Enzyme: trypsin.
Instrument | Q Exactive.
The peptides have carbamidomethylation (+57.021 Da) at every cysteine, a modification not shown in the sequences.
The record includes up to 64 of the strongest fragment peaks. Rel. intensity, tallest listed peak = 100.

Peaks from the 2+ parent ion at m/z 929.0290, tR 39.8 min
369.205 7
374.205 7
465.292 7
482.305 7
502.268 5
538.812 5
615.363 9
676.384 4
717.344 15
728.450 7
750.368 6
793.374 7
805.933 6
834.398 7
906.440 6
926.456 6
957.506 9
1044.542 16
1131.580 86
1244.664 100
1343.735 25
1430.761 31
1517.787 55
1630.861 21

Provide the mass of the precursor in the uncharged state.
1856.043 Da, i.e. (m/z − 1.00728) × 2.

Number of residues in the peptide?
The peptide is 17 residues long.

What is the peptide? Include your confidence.
LILSSVLSSNDLLQAQR, 99%

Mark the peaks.
502.268: y4; 615.363: y5; 728.450: y6; 957.506: y8; 1044.542: y9; 1131.580: y10; 1244.664: y11; 1343.735: y12; 1430.761: y13; 1517.787: y14; 1630.861: y15